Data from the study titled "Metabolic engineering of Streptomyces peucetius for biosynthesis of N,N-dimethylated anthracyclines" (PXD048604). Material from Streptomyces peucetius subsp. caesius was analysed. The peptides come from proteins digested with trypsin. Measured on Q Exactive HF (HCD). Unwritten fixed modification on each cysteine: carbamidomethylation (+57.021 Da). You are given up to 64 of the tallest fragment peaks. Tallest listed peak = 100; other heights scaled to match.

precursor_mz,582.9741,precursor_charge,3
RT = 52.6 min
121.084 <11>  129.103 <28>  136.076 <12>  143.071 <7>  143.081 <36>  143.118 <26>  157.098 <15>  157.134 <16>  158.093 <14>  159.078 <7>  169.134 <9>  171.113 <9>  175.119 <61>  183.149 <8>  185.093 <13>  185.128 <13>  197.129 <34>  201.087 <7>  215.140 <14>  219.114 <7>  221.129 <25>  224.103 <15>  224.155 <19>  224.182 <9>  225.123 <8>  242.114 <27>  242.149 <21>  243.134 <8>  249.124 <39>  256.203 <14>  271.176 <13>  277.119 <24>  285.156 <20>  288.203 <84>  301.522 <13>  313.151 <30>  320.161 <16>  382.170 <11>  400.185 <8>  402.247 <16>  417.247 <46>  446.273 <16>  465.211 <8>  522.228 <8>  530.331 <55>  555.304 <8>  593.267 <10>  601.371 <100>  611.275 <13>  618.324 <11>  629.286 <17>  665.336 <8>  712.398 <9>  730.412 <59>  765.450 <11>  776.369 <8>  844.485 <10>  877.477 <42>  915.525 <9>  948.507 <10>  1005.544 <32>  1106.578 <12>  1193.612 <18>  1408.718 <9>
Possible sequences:
1) AAVPSGASTGAFEALELR, moderate
2) AAVPSGASTGAFEAIELR, very weak
The I/L forms fit the peaks equally well.
Measured neutral mass: 1745.900 Da
What each peak is for the first candidate:
601.371: y5
288.203: y2
175.119: y1
730.412: y6
530.331: y4
417.247: y3
877.477: y7
249.124: internal-FE-CO
143.081: b2
197.129: internal-VP
1005.544: y9
313.151: internal-PSGA
242.114: internal-PSG
143.118: internal-AV-CO
277.119: internal-FE
242.149: b3
1193.612: y11
157.134: internal-AL-CO
157.098: internal-PS-CO
224.103: internal-PSG-H2O
158.093: y1-NH3
215.140: internal-LE-CO
271.176: y2-NH3
185.093: internal-PS
185.128: internal-AL
1106.578: y10
948.507: y8
171.113: internal-AV
169.134: internal-VP-CO
712.398: y6-H2O
1408.718: y14
243.134: internal-LE
225.123: internal-LE-H2O
400.185: internal-PSGAS
219.114: internal-AF
201.087: internal-EA
159.078: internal-AS